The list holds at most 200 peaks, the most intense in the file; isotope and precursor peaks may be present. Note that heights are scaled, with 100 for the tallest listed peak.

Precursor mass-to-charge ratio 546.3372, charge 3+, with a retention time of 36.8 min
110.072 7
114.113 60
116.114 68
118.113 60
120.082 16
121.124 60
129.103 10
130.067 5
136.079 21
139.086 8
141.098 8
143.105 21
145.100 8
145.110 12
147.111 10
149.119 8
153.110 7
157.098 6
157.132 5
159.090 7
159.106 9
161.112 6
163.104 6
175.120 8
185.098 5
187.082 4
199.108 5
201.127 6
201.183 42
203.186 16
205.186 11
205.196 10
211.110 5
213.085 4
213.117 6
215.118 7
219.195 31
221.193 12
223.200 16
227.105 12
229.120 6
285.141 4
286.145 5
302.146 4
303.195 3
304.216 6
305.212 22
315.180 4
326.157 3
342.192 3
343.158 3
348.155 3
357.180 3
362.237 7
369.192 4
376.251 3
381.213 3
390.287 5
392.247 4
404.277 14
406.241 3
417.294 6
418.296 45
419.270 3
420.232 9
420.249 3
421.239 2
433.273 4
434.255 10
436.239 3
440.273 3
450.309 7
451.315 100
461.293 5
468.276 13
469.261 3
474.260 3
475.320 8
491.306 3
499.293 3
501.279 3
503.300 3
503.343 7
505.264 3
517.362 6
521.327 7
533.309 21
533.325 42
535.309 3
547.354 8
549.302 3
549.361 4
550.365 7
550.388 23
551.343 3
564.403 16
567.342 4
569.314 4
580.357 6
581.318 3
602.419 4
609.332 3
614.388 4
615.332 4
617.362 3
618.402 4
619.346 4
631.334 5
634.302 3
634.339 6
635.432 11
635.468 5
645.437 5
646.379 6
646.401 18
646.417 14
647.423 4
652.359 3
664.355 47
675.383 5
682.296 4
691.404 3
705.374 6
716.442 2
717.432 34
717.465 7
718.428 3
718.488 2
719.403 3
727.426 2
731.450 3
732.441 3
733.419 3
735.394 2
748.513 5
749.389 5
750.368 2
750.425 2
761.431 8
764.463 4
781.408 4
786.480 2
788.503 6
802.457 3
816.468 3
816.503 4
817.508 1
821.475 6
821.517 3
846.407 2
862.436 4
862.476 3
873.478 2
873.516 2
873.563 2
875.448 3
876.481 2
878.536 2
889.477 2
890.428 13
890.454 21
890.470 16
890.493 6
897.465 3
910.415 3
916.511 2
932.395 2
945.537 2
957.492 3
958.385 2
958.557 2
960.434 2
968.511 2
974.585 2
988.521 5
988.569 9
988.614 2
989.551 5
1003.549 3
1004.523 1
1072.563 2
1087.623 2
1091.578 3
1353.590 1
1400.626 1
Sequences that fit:
1. (itraq8)-IDLAVGDVVK(itraq8): 0.99
PTMs: an iTRAQ 8-plex tag on the N-terminus and an iTRAQ 8-plex tag on K10 | Molecular formula: C60[13C]14H129N17[15N]2O21 | Error: -7.5 ppm | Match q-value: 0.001 | Protein: PH domain-containing protein (FERMT3, A0ABI8AMF2) | Protein positions: 581-590 | Order not shown by the fragments: none
Interpreted peaks: 451.315 y1, 550.388 y2, 418.296 b1, 533.325 b2, 646.401 b3, 717.432 b4, 816.503 b5, 873.516 b6, 988.569 b7, 1087.623 b8, 974.585 y7-17, 618.402 a3, 343.158 internal-AVGD, 305.212 whole tag, 114.113 reporter, 116.114 reporter, 118.113 reporter, 817.508 b5 13C

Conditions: Species: Felis catus. Sample conditions: time: 7 days post-infection. Proteolytic enzyme: trypsin. The instrument used was TripleTOF 5600.